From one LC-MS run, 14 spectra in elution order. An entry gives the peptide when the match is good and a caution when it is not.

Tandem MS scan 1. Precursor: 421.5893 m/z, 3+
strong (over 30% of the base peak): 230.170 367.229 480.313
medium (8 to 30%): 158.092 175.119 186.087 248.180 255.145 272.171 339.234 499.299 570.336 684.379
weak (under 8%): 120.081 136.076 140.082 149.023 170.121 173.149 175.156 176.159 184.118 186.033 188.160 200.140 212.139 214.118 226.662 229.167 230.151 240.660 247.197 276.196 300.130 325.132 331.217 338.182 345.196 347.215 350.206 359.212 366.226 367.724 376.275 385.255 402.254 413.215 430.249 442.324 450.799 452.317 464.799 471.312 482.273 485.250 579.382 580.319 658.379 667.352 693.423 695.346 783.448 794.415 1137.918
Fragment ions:
175.119  y1
272.171  y2
385.255  y3
499.299  y4
570.336  y5
684.379  y6
783.448  y7
367.229  b1
184.118  b1^2
480.313  b2
240.660  b2^2
579.382  b3
693.423  b4
347.215  b4^2
158.092  y1-NH3
255.145  y2-NH3
482.273  y4-NH3
667.352  y6-NH3
339.234  a1
452.317  a2
186.087  internal NA
214.118  internal VN
300.130  internal NAN
413.215  internal NANL
230.170  tag ion
Candidate peptides:
- (+229.16)-HIVNANLPR, probability 0.99
PTMs: a TMT 6/10/11-plex tag on the N-terminus | Chemical formula: C53[13C]4H96N17[15N]O14 | Calculated monoisotopic mass: 1261.7458 Da | Precursor neutral mass: 1261.746 Da

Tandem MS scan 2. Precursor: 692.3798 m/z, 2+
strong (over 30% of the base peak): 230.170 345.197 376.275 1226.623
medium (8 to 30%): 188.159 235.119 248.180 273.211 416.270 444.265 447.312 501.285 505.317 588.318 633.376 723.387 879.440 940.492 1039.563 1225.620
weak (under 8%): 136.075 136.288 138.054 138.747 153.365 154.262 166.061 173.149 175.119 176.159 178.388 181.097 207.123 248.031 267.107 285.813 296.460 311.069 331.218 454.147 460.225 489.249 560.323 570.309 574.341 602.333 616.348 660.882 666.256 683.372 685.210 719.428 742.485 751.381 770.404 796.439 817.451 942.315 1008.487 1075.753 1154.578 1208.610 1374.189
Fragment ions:
376.275  y1
505.317  y2
633.376  y3
796.439  y4
940.492  y6
1039.563  y7
345.197  b1
444.265  b2
501.285  b3
588.318  b4
751.381  b5
879.440  b6
1008.487  b7
616.348  y3-NH3
570.309  b4-H2O
416.270  a2
560.323  a4
723.387  a5
683.372  precursor-H2O^2
136.075  Y immonium
230.170  tag ion
Candidate peptides:
- (+229.16)-DVGSYQEK(+229.16), probability 0.99
PTMs: a TMT 6/10/11-plex tag on the N-terminus and a TMT 6/10/11-plex tag on K8 | Chemical formula: C55[13C]8H100N12[15N]2O20 | Calculated monoisotopic mass: 1382.7447 Da | Precursor neutral mass: 1382.745 Da

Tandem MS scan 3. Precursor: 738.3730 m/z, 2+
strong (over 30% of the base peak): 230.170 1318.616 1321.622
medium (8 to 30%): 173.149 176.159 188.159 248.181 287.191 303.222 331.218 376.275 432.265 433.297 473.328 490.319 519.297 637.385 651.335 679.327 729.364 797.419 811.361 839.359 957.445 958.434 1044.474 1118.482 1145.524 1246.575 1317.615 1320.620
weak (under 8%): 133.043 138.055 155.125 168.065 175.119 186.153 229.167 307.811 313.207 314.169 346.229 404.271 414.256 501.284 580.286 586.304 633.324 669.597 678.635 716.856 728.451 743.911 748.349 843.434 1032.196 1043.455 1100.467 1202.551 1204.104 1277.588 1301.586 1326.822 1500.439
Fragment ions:
376.275  y1
433.297  y2
490.319  y3
637.385  y4
797.419  y5
957.445  y6
1044.474  y7
1145.524  y8
331.218  b1
432.265  b2
519.297  b3
679.327  b4
839.359  b5
1043.455  b7
1100.467  b8
414.256  b2-H2O
501.284  b3-H2O
303.222  a1
404.271  a2
651.335  a4
811.361  a5
729.364  precursor-H2O^2
133.043  C(cam) immonium
230.170  tag ion
Candidate peptides:
- (+229.16)-TTSC(+57.02)C(+57.02)FGGK(+229.16), probability 0.99
PTMs: a TMT 6/10/11-plex tag on the N-terminus, carbamidomethylation on C4, carbamidomethylation on C5 and a TMT 6/10/11-plex tag on K9 | Chemical formula: C56[13C]8H104N14[15N]2O19S2 | Calculated monoisotopic mass: 1474.7314 Da | Precursor neutral mass: 1474.731 Da

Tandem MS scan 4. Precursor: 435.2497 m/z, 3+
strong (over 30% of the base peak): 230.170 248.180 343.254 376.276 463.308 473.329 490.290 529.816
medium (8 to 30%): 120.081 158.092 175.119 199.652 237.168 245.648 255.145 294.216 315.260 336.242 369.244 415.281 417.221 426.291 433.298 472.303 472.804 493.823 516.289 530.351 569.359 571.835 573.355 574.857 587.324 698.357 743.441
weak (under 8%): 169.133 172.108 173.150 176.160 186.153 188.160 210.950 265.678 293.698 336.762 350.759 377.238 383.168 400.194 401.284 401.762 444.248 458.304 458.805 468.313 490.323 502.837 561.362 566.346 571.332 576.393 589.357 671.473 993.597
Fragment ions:
175.119  y1
417.221  y3
516.289  y4
587.324  y5
343.254  b1
490.290  b2
589.357  b3
158.092  y1-NH3
400.194  y3-NH3
698.357  y6-NH3
426.291  b2-CH4SO
315.260  a1
561.362  a3
230.170  tag ion
Candidate peptides:
- (+229.16)-LM(+15.99)VQAVNQR, probability 0.99
PTMs: a TMT 6/10/11-plex tag on the N-terminus and oxidation on M2 | Chemical formula: C52[13C]4H99N16[15N]O16S | Calculated monoisotopic mass: 1302.7281 Da | Precursor neutral mass: 1302.727 Da

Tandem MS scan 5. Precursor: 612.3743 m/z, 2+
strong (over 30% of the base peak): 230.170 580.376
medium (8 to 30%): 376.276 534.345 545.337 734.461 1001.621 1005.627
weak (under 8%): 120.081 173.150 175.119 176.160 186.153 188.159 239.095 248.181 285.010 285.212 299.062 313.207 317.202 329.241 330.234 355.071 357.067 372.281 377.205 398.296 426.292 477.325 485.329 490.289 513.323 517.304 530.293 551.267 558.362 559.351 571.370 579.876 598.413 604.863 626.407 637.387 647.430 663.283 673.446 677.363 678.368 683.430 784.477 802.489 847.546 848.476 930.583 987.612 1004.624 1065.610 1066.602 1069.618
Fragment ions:
376.276  y1
477.325  y2
647.430  y4
734.461  y5
847.546  y6
377.205  b1
490.289  b2
848.476  b6
426.292  b2-CH4SO
513.323  b3-CH4SO
683.430  b5-CH4SO
784.477  b6-CH4SO
580.376  precursor-CH4SO^2
230.170  tag ion
Candidate peptides:
- (+229.16)-M(+15.99)LSGLTK(+229.16), probability 0.45
- (+229.16)-M(+15.99)ISGITK(+229.16), probability 0.45
Precursor neutral mass: 1222.734 Da

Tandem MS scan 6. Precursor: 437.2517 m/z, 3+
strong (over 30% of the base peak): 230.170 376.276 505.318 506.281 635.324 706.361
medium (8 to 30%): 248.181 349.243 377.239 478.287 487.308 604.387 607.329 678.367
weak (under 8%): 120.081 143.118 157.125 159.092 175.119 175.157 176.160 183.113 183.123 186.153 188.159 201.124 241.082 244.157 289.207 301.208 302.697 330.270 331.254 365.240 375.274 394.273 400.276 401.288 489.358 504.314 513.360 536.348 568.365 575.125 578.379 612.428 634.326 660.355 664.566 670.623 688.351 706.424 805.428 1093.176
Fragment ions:
376.276  y1
505.318  y2
604.387  y3
302.697  y3^2
377.239  b1
506.281  b2
635.324  b3
706.361  b4
805.428  b5
487.308  y2-H2O
244.157  y2-H2O^2
688.351  b4-H2O
349.243  a1
478.287  a2
607.329  a3
678.367  a4
120.081  F immonium
230.170  tag ion
Candidate peptides:
- (+229.16)-FEEAVEK(+229.16), probability 0.99
PTMs: a TMT 6/10/11-plex tag on the N-terminus and a TMT 6/10/11-plex tag on K7 | Chemical formula: C54[13C]8H98N10[15N]2O18 | Calculated monoisotopic mass: 1308.7331 Da | Precursor neutral mass: 1308.733 Da

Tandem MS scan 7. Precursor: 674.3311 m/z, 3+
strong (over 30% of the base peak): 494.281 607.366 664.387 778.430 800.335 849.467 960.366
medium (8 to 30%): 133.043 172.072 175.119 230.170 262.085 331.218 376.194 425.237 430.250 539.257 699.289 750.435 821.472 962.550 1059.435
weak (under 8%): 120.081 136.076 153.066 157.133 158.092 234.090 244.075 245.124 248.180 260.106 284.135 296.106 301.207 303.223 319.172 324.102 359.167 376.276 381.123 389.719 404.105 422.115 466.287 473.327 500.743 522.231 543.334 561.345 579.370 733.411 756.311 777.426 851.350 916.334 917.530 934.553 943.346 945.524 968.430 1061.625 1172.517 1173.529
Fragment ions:
175.119  y1
319.172  y3
376.194  y4
539.257  y5
699.289  y6
800.335  y7
960.366  y8
1059.435  y9
1172.517  y10
331.218  b1
494.281  b2
607.366  b3
664.387  b4
778.430  b5
849.467  b6
962.550  b7
1061.625  b8
158.092  y1-NH3
245.124  y2-NH3
359.167  y4-NH3
522.231  y5-NH3
943.346  y8-NH3
945.524  b7-NH3
303.223  a1
466.287  a2
579.370  a3
750.435  a5
821.472  a6
934.553  a7
172.072  internal GN
234.090  internal C(+57.02)T-CO
244.075  internal C(+57.02)T-H2O
260.106  internal VC(+57.02)
262.085  internal C(+57.02)T
296.106  internal C(+57.02)Y-CO
324.102  internal C(+57.02)Y
381.123  internal C(+57.02)YG
404.105  internal C(+57.02)TC(+57.02)-H2O
422.115  internal C(+57.02)TC(+57.02)
133.043  C(cam) immonium
136.076  Y immonium
230.170  tag ion
1173.529  y10 iso1
Candidate peptides:
- (+229.16)-TYLGNALVC(+57.02)TC(+57.02)YGGSR, probability 0.99
PTMs: a TMT 6/10/11-plex tag on the N-terminus, carbamidomethylation on C9 and carbamidomethylation on C11 | Chemical formula: C83[13C]4H138N23[15N]O27S2 | Calculated monoisotopic mass: 2019.9709 Da | Precursor neutral mass: 2019.971 Da

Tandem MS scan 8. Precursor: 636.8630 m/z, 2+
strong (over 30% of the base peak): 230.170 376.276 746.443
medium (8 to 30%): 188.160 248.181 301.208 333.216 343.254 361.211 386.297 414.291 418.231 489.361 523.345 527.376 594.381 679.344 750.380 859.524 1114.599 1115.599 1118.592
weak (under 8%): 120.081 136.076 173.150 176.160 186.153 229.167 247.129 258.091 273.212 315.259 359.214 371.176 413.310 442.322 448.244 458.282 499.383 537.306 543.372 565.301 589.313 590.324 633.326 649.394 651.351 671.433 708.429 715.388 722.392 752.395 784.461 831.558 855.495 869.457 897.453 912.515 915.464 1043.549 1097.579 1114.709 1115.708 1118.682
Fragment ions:
376.276  y1
523.345  y2
594.381  y3
708.429  y4
855.495  y5
912.515  y6
361.211  b1
418.231  b2
565.301  b3
679.344  b4
750.380  b5
897.453  b6
448.244  y6-NH3^2
333.216  a1
537.306  a3
651.351  a4
869.457  a6
120.081  F immonium
230.170  tag ion
Candidate peptides:
- (+229.16)-MGFNAFK(+229.16), probability 0.99
PTMs: a TMT 6/10/11-plex tag on the N-terminus and a TMT 6/10/11-plex tag on K7 | Chemical formula: C54[13C]8H95N11[15N]2O13S | Calculated monoisotopic mass: 1271.7102 Da | Precursor neutral mass: 1271.711 Da

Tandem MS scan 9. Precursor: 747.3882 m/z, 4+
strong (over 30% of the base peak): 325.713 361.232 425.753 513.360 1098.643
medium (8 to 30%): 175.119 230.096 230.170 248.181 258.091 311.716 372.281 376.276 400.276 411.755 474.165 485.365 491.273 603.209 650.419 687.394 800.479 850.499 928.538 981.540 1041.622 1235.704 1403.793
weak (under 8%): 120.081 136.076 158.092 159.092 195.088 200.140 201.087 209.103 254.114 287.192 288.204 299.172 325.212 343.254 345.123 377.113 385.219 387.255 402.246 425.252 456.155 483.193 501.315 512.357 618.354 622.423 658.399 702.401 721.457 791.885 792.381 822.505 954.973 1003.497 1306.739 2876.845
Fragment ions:
175.119  y1
288.204  y2
402.246  y3
501.315  y4
687.394  y5
800.479  y6
928.538  y7
1041.622  y8
1098.643  y9
1235.704  y10
618.354  y10^2
1306.739  y11
1403.793  y12
702.401  y12^2
954.973  y16^2
1003.497  y17^2
287.192  b1
400.276  b2
513.360  b3
650.419  b4
325.713  b4^2
721.457  b5
361.232  b5^2
850.499  b6
425.753  b6^2
981.540  b7
491.273  b7^2
792.381  b12^2
158.092  y1-NH3
385.219  y3-NH3
372.281  a2
485.365  a3
622.423  a4
822.505  a6
195.088  internal HG
201.087  internal AE
209.103  internal HA
230.096  internal PC(+57.02)-CO
258.091  internal PC(+57.02)
299.172  internal GLQ
345.123  internal PC(+57.02)S
377.113  internal C(+57.02)SE
474.165  internal PC(+57.02)SE
603.209  internal PC(+57.02)SEE
159.092  W immonium
230.170  tag ion
Candidate peptides:
- (+229.16)-GILHAEMPC(+57.02)SEEPAHGLQLWVNLR, probability 0.99
PTMs: a TMT 6/10/11-plex tag on the N-terminus and carbamidomethylation on C9 | Chemical formula: C129[13C]4H209N36[15N]O37S2 | Calculated monoisotopic mass: 2985.5156 Da | Precursor neutral mass: 2985.524 Da

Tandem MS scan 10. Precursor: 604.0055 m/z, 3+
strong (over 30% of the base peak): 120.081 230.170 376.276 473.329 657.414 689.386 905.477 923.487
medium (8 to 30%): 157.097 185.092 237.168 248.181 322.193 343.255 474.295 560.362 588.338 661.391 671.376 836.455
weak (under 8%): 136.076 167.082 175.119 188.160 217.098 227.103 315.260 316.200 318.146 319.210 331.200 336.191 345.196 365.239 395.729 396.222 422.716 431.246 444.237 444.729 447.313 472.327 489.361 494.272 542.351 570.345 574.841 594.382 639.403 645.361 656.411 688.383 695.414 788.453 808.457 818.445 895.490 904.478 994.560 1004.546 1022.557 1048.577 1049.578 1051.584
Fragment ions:
376.276  y1
473.329  y2
237.168  y2^2
560.362  y3
657.414  y4
788.453  y5
343.255  b1
474.295  b2
588.338  b3
689.386  b4
836.455  b5
923.487  b6
1022.557  b7
542.351  y3-H2O
639.403  y4-H2O
671.376  b4-H2O
818.445  b5-H2O
905.477  b6-H2O
1004.546  b7-H2O
315.260  a1
661.391  a4
808.457  a5
895.490  a6
994.560  a7
157.097  internal PS-CO
167.082  internal PS-H2O
185.092  internal PS
318.146  internal SVM
120.081  F immonium
230.170  tag ion
Candidate peptides:
- (+229.16)-IMNTFSVMPSPK(+229.16), probability 0.99
PTMs: a TMT 6/10/11-plex tag on the N-terminus and a TMT 6/10/11-plex tag on K12 | Chemical formula: C76[13C]8H138N16[15N]2O21S2 | Calculated monoisotopic mass: 1808.9934 Da | Precursor neutral mass: 1808.995 Da

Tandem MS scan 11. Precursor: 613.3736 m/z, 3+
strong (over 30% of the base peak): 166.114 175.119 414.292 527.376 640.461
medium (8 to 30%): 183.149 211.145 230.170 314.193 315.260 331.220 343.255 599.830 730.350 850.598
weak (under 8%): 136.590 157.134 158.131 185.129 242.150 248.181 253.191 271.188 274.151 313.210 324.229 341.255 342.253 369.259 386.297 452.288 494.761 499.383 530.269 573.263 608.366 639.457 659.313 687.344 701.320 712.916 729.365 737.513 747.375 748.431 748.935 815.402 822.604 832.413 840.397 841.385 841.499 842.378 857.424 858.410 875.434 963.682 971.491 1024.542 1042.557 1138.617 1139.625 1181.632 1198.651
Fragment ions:
175.119  y1
331.220  y2
166.114  y2^2
274.151  y4^2
747.375  y6
875.434  y7
494.761  y8^2
1198.651  y10
599.830  y10^2
712.916  y12^2
748.431  y13^2
343.255  b1
414.292  b2
527.376  b3
640.461  b4
737.513  b5
850.598  b6
963.682  b7
313.210  y2-H2O
314.193  y2-NH3
530.269  y4-NH3
659.313  y5-NH3
729.365  y6-H2O
730.350  y6-NH3
857.424  y7-H2O
858.410  y7-NH3
971.491  y8-NH3
1181.632  y10-NH3
315.260  a1
386.297  a2
499.383  a3
822.604  a6
157.134  internal AL-CO
183.149  internal LP-CO
185.129  internal AL
211.145  internal LP
242.150  internal LQ
324.229  internal LLP
452.288  internal PLLQ
230.170  tag ion
Candidate peptides:
- (+229.16)-IALLPLLQAETDRR, probability 0.99
PTMs: a TMT 6/10/11-plex tag on the N-terminus | Chemical formula: C79[13C]4H145N22[15N]O23 | Calculated monoisotopic mass: 1837.0988 Da | Precursor neutral mass: 1837.099 Da

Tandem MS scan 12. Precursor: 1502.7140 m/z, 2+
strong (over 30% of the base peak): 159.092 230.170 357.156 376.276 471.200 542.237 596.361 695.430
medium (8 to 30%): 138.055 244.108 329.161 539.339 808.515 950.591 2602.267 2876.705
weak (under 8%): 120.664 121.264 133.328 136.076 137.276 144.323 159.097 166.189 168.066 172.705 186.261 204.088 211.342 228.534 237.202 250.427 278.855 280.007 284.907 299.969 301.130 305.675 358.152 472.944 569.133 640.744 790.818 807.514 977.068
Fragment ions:
376.276  y1
539.339  y2
596.361  y3
695.430  y4
808.515  y5
950.591  y7
357.156  b3
471.200  b4
542.237  b5
329.161  a3
244.108  internal GW
301.130  internal WN
358.152  internal GWN
136.076  Y immonium
159.092  W immonium
230.170  tag ion
Candidate peptides:
- (+42.01)-AGWNAYIDNLM(+15.99)ADGTC(+57.02)QDAAIVGYK(+229.16), probability 0.90
PTMs: acetylation on the N-terminus, oxidation on M11, carbamidomethylation on C16 and a TMT 6/10/11-plex tag on K25 | Chemical formula: C128[13C]4H199N32[15N]O43S2 | Calculated monoisotopic mass: 3003.3945 Da | Precursor neutral mass: 3003.413 Da

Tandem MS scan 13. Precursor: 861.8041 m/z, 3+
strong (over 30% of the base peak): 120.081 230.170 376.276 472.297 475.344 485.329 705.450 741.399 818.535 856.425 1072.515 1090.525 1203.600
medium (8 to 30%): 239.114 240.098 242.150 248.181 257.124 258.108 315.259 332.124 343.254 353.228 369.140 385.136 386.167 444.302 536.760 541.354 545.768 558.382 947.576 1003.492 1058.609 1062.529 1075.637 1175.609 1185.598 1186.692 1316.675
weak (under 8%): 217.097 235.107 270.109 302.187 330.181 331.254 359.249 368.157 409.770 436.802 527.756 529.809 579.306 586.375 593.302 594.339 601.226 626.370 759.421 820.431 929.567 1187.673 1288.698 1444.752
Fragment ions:
376.276  y1
475.344  y2
343.254  b1
472.297  b2
626.370  b4
741.399  b5
856.425  b6
1003.492  b7
1090.525  b8
1203.600  b9
1444.752  b11
359.249  y1-NH3
558.382  y3-CH4SO
705.450  y4-CH4SO
818.535  y5-CH4SO
947.576  y6-CH4SO
1075.637  y7-CH4SO
1072.515  b8-H2O
1185.598  b9-H2O
315.259  a1
444.302  a2
541.354  a3
1062.529  a8
1175.609  a9
217.097  internal FS-H2O
235.107  internal FS
240.098  internal QE-H2O
242.150  internal IQ
257.124  internal QQ
258.108  internal QE
270.109  internal PGD
368.157  internal QQE-H2O
385.136  internal PGDD
386.167  internal QQE
120.081  F immonium
230.170  tag ion
Candidate peptides:
- (+229.16)-LEPGDDFSLIQQEIFM(+15.99)VK(+229.16), probability 0.90
PTMs: a TMT 6/10/11-plex tag on the N-terminus, oxidation on M16 and a TMT 6/10/11-plex tag on K18 | Chemical formula: C112[13C]8H189N23[15N]2O35S | Calculated monoisotopic mass: 2582.3708 Da | Precursor neutral mass: 2582.390 Da

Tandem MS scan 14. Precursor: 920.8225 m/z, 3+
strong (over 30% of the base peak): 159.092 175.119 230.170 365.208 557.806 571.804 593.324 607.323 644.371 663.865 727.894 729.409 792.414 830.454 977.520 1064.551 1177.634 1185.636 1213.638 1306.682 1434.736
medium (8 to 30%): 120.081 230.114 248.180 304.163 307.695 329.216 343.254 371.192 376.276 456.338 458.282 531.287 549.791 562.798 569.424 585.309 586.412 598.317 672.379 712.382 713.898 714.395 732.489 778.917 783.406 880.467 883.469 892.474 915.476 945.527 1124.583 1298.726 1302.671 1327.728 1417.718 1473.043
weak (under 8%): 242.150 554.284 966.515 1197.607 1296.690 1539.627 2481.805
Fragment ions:
175.119  y1
304.163  y2
531.287  y4
644.371  y5
830.454  y6
977.520  y7
1064.551  y8
1177.634  y9
1306.682  y10
1434.736  y11
343.254  b1
458.282  b2
307.695  b3^2
729.409  b4
365.208  b4^2
571.804  b9^2
1213.638  b10
607.323  b10^2
663.865  b11^2
727.894  b12^2
792.414  b13^2
892.474  b15^2
1417.718  y11-NH3
712.382  b4-NH3
880.467  b6-NH3
966.515  b7-H2O
1124.583  b9-H2O
562.798  b9-H2O^2
598.317  b10-H2O^2
783.406  b13-H2O^2
883.469  b15-H2O^2
1185.636  a10
230.114  internal GTA
242.150  internal LQ
371.192  internal LQE
120.081  F immonium
159.092  W immonium
230.170  tag ion
Candidate peptides:
- (+229.16)-LDRDPASGTALQEISFWLNLER, probability 0.99
PTMs: a TMT 6/10/11-plex tag on the N-terminus | Chemical formula: C120[13C]4H195N32[15N]O38 | Calculated monoisotopic mass: 2759.4445 Da | Precursor neutral mass: 2759.446 Da

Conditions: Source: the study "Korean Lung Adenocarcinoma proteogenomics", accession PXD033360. Species: Homo sapiens. The peptides come from proteins digested with trypsin. These are HCD spectra acquired on Q Exactive.